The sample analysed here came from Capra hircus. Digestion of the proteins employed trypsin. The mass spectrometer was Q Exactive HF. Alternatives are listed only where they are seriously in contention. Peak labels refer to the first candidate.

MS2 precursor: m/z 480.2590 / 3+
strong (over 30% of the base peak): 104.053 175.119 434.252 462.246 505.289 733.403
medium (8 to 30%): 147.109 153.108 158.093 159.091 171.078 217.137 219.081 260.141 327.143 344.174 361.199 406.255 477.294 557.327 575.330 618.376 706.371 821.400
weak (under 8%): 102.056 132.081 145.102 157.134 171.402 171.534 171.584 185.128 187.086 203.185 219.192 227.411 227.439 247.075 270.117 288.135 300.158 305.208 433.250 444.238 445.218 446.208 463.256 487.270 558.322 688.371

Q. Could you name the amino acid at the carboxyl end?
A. R (arginine).

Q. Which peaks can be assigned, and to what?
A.
m/z 175.119: y1 +R
m/z 361.199: y2 +W
m/z 462.246: y3 +T
m/z 575.330: y4 +L
m/z 706.371: y5 +M
m/z 821.400: y6 +D
m/z 434.252: b1 +[iTRAQ8plex]-E
m/z 505.289: b2 +A
m/z 618.376: b3 +L
m/z 733.403: b4 +D
m/z 158.093: y1-NH3
m/z 344.174: y2-NH3
m/z 444.238: y3-H2O
m/z 445.218: y3-NH3
m/z 477.294: a2
m/z 157.134: int(AL-CO)
m/z 185.128: int(AL)
m/z 219.081: int(DM-CO)
m/z 247.075: int(DM)
m/z 260.141: int(TW-CO)
m/z 288.135: int(TW)
m/z 102.056: immonium E
m/z 104.053: immonium M
m/z 159.091: immonium W

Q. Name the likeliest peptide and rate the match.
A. [iTRAQ8plex]-EALDMLTWR
Match probability: 99%

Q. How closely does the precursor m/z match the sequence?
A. theoretical_mz=480.2604; error=-2.9 ppm.